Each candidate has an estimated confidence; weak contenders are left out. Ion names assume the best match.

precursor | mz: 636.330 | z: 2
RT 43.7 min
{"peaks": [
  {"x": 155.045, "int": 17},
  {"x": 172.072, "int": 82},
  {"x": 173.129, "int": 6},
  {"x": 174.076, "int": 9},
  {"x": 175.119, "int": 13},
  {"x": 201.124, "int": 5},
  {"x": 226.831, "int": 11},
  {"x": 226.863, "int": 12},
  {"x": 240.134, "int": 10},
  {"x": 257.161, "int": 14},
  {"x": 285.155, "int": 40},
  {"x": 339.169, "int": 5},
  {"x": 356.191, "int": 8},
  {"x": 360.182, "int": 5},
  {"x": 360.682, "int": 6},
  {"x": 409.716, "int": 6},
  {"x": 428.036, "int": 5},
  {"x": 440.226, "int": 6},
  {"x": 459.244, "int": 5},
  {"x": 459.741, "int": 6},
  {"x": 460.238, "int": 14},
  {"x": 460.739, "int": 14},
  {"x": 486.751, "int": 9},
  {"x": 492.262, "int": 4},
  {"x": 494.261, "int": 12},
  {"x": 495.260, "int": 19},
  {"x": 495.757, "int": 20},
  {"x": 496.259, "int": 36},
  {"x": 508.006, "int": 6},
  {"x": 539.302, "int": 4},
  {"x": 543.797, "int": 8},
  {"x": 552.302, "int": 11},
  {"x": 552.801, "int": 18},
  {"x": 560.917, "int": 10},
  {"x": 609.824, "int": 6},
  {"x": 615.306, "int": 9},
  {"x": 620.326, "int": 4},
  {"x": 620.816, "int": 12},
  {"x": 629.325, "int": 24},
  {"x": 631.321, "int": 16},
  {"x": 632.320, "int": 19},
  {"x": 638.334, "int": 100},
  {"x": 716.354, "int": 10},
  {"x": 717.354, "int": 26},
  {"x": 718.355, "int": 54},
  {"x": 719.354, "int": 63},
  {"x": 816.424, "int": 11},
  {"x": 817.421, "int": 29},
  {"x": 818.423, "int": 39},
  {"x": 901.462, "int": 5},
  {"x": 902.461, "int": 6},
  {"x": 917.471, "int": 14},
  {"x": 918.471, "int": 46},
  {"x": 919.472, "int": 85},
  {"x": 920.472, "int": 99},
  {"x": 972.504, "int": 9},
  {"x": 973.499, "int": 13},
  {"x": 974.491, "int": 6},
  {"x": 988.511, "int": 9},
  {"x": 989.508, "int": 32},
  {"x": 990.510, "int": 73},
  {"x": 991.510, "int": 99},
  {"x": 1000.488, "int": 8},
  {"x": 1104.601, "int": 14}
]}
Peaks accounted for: {"155.045": "b2-NH3+", "172.072": "b2+", "175.119": "y1+", "257.161": "a3+", "285.155": "b3+", "339.169": "b4-NH3+", "356.191": "b4+", "492.262": "y4+", "494.261": "y9++", "629.325": "y5+", "716.354": "y6+"}
Plausible peptides:
#1 GNIATVSHCITR: 99%
Theoretical neutral mass: 1270.6452 Da
Share of listed intensity explained: 16%
Backbone bonds with an ion: 7 of 11
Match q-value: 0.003
Measured neutral mass: 1270.645 Da

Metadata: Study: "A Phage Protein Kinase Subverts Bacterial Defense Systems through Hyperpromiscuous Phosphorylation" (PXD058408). The biological material was derived from Escherichia coli. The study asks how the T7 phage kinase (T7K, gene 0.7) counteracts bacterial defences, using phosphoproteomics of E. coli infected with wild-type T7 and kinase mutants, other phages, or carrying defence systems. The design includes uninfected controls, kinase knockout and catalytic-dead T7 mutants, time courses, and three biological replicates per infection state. Cleaved with trypsin. The fragments were produced by HCD.